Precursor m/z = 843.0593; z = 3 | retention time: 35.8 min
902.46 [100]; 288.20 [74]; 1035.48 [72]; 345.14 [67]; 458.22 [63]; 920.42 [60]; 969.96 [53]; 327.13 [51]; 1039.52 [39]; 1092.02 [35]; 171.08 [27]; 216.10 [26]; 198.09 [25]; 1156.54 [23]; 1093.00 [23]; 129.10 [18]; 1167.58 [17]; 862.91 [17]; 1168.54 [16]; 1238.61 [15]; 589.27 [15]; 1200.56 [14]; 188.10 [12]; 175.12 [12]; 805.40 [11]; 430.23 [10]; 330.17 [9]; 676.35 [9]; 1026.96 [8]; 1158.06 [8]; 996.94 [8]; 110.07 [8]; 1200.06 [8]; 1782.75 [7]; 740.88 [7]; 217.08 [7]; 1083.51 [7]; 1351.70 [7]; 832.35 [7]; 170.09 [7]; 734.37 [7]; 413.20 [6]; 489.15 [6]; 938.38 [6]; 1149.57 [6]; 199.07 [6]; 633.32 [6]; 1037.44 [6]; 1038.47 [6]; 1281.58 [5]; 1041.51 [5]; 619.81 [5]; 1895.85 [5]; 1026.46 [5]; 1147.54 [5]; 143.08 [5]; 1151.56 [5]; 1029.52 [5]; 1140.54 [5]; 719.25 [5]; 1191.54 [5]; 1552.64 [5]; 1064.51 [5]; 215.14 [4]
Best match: (+57.02)-ASEIMVDDEELAQHPATTEDIR, 90%
Formula: C104H167N29O42S | Intensity explained: 82% | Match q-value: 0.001 | Source protein: pre-rRNA 2'-O-ribose RNA methyltransferase FTSJ3 (FTSJ3, Q8IY81) | Protein's organism: Homo sapiens | Neutral mass: 2526.156 Da | Residues the ladder does not order: D8-E9, T18-D20
Peak labels: {"immonium H": 110.07, "y1": 175.12, "a2": 188.10, "b2-H2O": 198.09, "int(SE-H2O)": 199.07, "b2": 216.10, "int(SE)": 217.08, "y2": 288.20, "b3-H2O": 327.13, "int(SEI)": 330.17, "b3": 345.14, "a4": 430.23, "b4": 458.22, "int(DDEE)": 489.15, "b5": 589.27, "y11²⁺": 619.81, "y5": 633.32, "y12²⁺": 676.35, "y6": 734.37, "y13²⁺": 740.88, "y7": 805.40, "y15²⁺": 862.91, "y8": 902.46, "y16²⁺": 920.42, "y17²⁺": 969.96, "y18-H2O²⁺": 1026.46, "y18-NH3²⁺": 1026.96, "y18²⁺": 1035.48, "y9": 1039.52, "y19-NH3²⁺": 1083.51, "y19²⁺": 1092.02, "y20-H2O²⁺": 1147.54, "y10-H2O": 1149.57, "y20²⁺": 1156.54, "y10": 1167.58, "y21-NH3²⁺": 1191.54, "y21²⁺": 1200.06, "y21²⁺ isotope": 1200.56, "y11": 1238.61, "y12": 1351.70}

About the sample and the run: The sample was sourced from Homo sapiens. Sample details: material: cell lysate affinity pull-down. Digestion protease: trypsin. MS instrument: Q Exactive Plus | fragmentation: HCD.